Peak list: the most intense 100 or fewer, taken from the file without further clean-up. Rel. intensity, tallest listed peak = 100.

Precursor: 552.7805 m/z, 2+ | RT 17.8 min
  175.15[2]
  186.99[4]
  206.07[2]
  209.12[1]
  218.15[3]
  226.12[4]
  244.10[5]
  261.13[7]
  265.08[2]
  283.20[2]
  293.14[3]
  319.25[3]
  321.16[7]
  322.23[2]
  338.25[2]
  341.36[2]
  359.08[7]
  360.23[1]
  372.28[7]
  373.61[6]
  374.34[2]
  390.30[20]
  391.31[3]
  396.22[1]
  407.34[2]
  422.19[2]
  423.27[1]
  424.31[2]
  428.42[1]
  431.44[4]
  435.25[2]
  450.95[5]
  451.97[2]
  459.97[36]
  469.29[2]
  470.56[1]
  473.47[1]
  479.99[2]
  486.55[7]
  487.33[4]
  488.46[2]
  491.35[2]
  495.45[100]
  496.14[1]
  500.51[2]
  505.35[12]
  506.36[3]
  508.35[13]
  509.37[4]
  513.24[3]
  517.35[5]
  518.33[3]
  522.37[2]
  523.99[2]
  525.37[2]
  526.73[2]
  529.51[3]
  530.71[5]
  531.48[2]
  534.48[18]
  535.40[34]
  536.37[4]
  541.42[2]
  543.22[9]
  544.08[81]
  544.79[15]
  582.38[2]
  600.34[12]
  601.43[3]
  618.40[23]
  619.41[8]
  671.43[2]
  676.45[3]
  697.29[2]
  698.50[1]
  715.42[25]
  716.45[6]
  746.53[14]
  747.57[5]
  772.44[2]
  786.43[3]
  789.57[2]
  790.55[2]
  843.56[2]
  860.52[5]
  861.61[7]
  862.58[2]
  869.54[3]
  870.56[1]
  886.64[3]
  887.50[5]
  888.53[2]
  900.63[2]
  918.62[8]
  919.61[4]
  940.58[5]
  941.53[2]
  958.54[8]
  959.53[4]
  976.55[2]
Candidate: DAGDKIDATAK (prob. 99%)
Elemental formula: C45H77N13O19; Precursor mass error: +0.5 ppm; Bonds covered: 10 of 10; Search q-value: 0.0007; Source protein: Chaperone protein DnaK (dnaK, A0A1M5Z975); Organism: Butyrivibrio fibrisolvens
Fragment matches:
495.45 y10^2
544.08 prec-H2O^2
459.97 y9^2
715.42 b7
618.40 y6
390.30 y4
746.53 y7
505.35 y5
600.34 b6
918.62 y9
619.41 y6 isotope
958.54 b10
372.28 y4-H2O
861.61 y8
716.45 b7 isotope
747.57 y7 isotope
887.50 b9
940.58 b10-H2O
919.61 y9 isotope
226.12 b3-H2O
959.53 b10 isotope
391.31 y4 isotope
218.15 y2
786.43 b8
869.54 b9-H2O
506.36 y5 isotope
319.25 y3
469.29 b5-H2O
888.53 b9 isotope
862.58 y8 isotope

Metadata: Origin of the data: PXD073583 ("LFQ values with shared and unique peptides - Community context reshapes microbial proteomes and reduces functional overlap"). Experimental condition: medium: YCFA medium. Cleaved with trypsin. Fragmentation was carried out by CID. The fragment scans are low resolution (about ±0.5 m/z).